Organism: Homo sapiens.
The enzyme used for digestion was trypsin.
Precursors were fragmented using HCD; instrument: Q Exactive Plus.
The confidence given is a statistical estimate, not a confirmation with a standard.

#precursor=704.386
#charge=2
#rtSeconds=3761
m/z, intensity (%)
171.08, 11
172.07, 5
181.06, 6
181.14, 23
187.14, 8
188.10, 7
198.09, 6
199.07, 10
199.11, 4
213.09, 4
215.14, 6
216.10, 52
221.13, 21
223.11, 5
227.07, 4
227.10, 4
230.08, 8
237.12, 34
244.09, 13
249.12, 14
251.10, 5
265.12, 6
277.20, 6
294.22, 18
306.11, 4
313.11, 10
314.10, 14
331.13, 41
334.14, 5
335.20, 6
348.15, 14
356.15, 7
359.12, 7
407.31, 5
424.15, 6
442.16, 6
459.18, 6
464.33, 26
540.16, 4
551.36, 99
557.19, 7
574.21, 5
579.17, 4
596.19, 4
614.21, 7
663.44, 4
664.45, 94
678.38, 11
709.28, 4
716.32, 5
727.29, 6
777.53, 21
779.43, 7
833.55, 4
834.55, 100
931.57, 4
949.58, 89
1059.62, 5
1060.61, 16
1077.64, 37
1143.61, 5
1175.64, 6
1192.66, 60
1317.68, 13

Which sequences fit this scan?
TNDQDGLISGILR[Label:13C(6)] (very strong, 98%)

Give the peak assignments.
y1	181.14
a2	188.10
b2-H2O	198.09
b2-NH3	199.07
b2	216.10
internal-ND	230.08
internal-DQ	244.09
y2-NH3	277.20
y2	294.22
b3-H2O	313.11
b3-NH3	314.10
b3	331.13
internal-DQD	359.12
y3	407.31
b4-NH3	442.16
b4	459.18
y4	464.33
y5	551.36
b5-NH3	557.19
b5	574.21
b6-NH3	614.21
y6	664.45
b7-NH3	727.29
y7	777.53
y8	834.55
y9-H2O	931.57
y9	949.58
y10-H2O	1059.62
y10-NH3	1060.61
y10	1077.64
y11-NH3	1175.64
y11	1192.66

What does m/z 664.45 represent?
That peak, m/z 664.45, is y6: the last 6 residues (ISGILR), charge 1+.

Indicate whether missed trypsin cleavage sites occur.
The peptide contains none.